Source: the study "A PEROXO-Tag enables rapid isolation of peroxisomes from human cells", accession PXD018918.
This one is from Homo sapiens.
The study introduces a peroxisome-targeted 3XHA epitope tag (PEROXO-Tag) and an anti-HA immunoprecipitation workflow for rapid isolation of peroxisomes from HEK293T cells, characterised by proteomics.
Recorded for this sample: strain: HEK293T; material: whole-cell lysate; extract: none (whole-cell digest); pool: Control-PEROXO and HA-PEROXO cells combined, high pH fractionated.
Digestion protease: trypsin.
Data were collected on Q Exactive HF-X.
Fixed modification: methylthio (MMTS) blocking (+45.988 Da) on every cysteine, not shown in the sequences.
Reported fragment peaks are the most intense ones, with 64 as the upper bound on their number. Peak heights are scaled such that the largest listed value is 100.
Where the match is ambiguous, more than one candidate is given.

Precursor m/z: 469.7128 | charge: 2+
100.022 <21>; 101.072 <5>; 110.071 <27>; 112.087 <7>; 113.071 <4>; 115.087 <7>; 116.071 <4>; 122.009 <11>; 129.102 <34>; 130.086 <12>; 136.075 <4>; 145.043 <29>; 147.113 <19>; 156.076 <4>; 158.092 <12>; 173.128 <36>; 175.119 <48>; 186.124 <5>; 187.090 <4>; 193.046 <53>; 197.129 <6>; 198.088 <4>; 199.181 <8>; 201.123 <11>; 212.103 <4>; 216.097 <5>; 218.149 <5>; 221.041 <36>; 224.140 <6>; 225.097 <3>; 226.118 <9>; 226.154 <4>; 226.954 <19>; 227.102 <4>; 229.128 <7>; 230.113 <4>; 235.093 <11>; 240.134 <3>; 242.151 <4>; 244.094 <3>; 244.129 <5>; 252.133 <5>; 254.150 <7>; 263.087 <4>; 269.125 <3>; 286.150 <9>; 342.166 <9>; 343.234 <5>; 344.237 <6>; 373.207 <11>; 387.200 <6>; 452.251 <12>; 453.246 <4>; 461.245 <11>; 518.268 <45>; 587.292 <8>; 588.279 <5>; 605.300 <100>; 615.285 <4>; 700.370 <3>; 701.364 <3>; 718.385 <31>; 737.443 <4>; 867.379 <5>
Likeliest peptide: ACLSGGTQR
P(correct): 99%
Mods: only the fixed ones
Formula: C35H63N13O13S2
Precursor mass error: +0.1 ppm
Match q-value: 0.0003
From protein: Man(5)GlcNAc(2)-PP-dolichol translocation protein RFT1 (RFT1, Q96AA3)
Position in protein: 69-77
Observed mass: 937.411 Da
Peak annotations:
y1 +R: 175.119
y4 +GTQ: 461.245
y5 +G: 518.268
y6 +S: 605.300
y7 +L: 718.385
y8 +C: 867.379
b2 +AC: 221.041
y1-NH3: 158.092
y2-NH3: 286.150
y3-NH3: 387.200
y6-H2O: 587.292
y6-NH3: 588.279
y7-H2O: 700.370
y7-NH3: 701.364
a2: 193.046
internal LS-CO: 173.128
internal GGT-H2O: 198.088
internal LS: 201.123
internal TQ-H2O: 212.103
internal GGT: 216.097
internal TQ: 230.113
internal CL-CO: 235.093
internal CL: 263.087
immonium Q: 101.072
immonium R-NH3: 112.087